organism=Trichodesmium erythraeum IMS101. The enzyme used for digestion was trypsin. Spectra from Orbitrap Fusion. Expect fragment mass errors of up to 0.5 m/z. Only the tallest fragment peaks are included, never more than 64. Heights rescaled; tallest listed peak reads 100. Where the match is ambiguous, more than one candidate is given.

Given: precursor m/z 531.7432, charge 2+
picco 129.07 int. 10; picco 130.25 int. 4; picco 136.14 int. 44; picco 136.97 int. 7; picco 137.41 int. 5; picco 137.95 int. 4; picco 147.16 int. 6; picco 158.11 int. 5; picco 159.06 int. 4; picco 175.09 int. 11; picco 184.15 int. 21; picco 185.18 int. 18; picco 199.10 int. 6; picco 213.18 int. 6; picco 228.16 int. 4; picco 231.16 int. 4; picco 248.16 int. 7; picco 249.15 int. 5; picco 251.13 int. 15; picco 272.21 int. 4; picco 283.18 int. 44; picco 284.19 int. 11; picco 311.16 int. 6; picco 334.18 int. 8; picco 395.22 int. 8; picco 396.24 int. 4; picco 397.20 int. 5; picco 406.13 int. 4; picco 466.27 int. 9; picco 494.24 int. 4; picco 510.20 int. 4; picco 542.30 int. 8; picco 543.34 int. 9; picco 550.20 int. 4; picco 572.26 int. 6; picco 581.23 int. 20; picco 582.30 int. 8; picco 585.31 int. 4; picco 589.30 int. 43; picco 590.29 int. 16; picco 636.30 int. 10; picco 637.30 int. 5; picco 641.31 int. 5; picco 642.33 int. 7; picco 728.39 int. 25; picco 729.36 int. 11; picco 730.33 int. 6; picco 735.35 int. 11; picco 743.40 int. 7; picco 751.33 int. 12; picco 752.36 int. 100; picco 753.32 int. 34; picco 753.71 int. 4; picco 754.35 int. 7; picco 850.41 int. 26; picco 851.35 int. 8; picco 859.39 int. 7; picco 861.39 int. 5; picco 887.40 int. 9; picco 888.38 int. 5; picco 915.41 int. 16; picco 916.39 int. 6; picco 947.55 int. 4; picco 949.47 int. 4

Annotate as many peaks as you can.
m/z 175.09: y1
m/z 589.30: y5
m/z 752.36: y6
m/z 915.41: y7
m/z 311.16: b2
m/z 158.11: y1-NH3
m/z 572.26: y5-NH3
m/z 735.35: y6-NH3
m/z 283.18: a2
m/z 136.14: imm Y
m/z 590.29: y5 M+1
m/z 753.32: y6 M+1
m/z 916.39: y7 M+1

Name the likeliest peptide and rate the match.
FYYGNGWR (prob. 98%)

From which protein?
heme oxygenase (biliverdin-producing) (Tery_0335, Q119L5), residues 86 to 93.

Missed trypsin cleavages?
Zero missed sites.

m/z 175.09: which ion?
Assignment for m/z 175.09: y1, i.e. the last residue (R), charge 1+.

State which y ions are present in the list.
y1, y5, y6 and y7.